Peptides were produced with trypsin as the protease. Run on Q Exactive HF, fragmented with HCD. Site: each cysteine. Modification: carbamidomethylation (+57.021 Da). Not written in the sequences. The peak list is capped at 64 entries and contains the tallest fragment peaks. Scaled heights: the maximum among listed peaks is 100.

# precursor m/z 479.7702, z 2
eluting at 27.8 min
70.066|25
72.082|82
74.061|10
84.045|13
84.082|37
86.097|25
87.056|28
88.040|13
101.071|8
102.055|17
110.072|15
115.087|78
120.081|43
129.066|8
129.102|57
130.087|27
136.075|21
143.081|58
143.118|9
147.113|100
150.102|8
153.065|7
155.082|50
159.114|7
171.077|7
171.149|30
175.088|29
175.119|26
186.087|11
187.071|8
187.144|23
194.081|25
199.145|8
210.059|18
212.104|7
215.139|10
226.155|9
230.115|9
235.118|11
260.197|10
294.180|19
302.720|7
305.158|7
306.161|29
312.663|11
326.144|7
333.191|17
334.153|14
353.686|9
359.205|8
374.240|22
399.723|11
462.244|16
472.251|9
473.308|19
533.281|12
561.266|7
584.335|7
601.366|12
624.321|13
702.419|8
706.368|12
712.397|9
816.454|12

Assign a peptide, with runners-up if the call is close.
AANTQVNIK (confident, 99%)

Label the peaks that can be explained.
V immonium = 72.082; T immonium = 74.061; Q-NH3 immonium = 84.045; K-NH3 immonium = 84.082; L/I immonium = 86.097; N immonium = 87.056; Q immonium = 101.071; a2 = 115.087; y1-H2O = 129.102; y1-NH3 = 130.087; b2 = 143.081; y1 = 147.113; y2 = 260.197; y3 = 374.240; y7-H2O²⁺ = 399.723; y4 = 473.308; y5-NH3 = 584.335; y5 = 601.366; y6 = 702.419; y7 = 816.454